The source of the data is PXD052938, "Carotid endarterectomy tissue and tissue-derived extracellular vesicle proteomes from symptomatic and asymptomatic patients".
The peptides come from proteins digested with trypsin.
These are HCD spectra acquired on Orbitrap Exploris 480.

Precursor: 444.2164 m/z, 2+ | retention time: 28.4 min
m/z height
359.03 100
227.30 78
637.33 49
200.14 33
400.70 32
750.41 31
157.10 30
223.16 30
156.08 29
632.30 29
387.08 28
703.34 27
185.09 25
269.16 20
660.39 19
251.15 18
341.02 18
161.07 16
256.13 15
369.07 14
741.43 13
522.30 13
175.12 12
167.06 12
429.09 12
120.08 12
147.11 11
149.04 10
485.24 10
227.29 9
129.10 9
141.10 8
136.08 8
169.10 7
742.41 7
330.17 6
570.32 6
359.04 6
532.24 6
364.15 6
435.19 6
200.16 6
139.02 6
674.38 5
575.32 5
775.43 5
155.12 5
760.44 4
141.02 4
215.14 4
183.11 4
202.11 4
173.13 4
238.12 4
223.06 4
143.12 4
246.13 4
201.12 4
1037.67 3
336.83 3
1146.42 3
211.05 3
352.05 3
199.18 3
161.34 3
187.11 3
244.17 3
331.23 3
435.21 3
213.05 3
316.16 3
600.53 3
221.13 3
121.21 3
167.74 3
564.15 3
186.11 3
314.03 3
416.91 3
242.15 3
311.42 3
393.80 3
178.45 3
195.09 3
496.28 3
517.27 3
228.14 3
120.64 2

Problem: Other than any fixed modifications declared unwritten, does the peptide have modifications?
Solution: None.

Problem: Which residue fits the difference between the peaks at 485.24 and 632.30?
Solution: gap=147.06; residue=phenylalanine (F); residue mass=147.07

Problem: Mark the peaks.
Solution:
156.08 y1 +H
269.16 y2 +L
485.24 y4 +TD
632.30 y5 +F
703.34 y6 +A
400.70 y7(2+) +P
185.09 b2 +SP
256.13 b3 +A
251.15 y2-18
238.12 b3-18
157.10 a2
228.14 a3
435.21 precursor-18(2+)
316.16 int. PAF
330.17 int. TDL
364.15 int. FTD
435.19 int. AFTD
532.24 int. PAFTD
120.08 immonium F

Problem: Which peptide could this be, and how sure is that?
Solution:
1) SPAFTDLH [99%]

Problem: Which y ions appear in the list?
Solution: y1, y2, y4, y5, y6 and y7.

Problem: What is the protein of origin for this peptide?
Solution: Apolipoprotein B-100 (APOB, P04114), residues 3980 to 3987.